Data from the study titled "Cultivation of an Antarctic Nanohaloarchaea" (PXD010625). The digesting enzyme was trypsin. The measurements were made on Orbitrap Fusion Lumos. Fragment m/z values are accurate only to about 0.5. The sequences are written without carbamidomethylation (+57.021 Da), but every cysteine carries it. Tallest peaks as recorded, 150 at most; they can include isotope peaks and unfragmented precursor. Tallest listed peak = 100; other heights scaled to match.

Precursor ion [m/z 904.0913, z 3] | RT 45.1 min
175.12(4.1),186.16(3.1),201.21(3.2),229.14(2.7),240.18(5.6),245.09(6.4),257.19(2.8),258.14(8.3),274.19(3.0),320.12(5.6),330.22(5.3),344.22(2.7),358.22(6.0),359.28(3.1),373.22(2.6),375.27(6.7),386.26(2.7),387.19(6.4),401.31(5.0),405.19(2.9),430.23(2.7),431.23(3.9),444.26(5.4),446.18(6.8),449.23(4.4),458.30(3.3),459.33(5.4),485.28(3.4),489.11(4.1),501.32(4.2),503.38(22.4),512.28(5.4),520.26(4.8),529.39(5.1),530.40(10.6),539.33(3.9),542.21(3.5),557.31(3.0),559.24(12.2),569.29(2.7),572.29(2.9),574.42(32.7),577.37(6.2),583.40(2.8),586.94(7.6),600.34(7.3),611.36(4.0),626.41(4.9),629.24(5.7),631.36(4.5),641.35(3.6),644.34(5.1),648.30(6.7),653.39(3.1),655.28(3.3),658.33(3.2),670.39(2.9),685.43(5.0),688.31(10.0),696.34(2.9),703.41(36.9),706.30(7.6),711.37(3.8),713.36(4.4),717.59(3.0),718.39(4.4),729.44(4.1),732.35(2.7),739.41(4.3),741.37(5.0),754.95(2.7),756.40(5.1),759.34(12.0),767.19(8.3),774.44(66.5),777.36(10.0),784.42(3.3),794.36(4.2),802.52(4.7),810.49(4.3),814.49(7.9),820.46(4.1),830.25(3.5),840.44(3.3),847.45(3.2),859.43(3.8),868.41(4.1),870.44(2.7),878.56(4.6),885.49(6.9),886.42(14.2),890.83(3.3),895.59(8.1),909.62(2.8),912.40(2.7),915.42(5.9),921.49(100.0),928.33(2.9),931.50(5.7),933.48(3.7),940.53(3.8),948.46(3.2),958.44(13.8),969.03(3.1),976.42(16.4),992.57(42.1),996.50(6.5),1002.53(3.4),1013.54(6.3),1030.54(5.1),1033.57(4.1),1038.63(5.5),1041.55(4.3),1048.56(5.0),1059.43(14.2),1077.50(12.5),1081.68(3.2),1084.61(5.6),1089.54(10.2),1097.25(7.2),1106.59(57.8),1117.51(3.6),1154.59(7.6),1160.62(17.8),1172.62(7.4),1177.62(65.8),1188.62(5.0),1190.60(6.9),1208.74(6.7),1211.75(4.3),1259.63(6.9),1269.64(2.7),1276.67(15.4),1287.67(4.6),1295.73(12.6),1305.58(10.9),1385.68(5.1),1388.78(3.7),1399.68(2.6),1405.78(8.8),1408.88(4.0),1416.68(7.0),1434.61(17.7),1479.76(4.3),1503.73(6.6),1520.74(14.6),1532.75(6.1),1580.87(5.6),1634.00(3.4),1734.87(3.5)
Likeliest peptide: EQFGDEAQATLDEVANAFAEAGATVR
Assignment confidence: 99%
Could also be: none close
Theoretical neutral mass: 2709.2518 Da; Error: +0.1 ppm; Intensity explained: 60%; Bonds covered: 20 of 25; Stretches of unproven order: E1-Q2, G4-E6, Q8-A9, G22-A23
Fragment assignments: 175.12 y1, 274.19 y2, 375.27 y3, 503.38 y5, 574.42 y6, 703.41 y7, 774.44 y8, 921.49 y9, 992.57 y10, 1106.59 y11, 1177.62 y12, 1276.67 y13, 1405.78 y14, 1520.74 y15, 1734.87 y17, 258.14 b2, 405.19 b3, 706.30 b6, 777.36 b7, 976.42 b9, 1077.50 b10, 1190.60 b11, 1305.58 b12, 1434.61 b13, 767.19 b14 2+, 895.59 b17 2+, 257.19 y2-NH3, 358.22 y3-NH3, 485.28 y5-H2O, 557.31 y6-NH3, 685.43 y7-H2O, 756.40 y8-H2O, 1089.54 y11-NH3, 1160.62 y12-NH3, 387.19 b3-H2O, 444.26 b4-H2O, 559.24 b5-H2O, 688.31 b6-H2O, 759.34 b7-H2O, 958.44 b9-H2O, 1059.43 b10-H2O, 886.42 b17-H2O 2+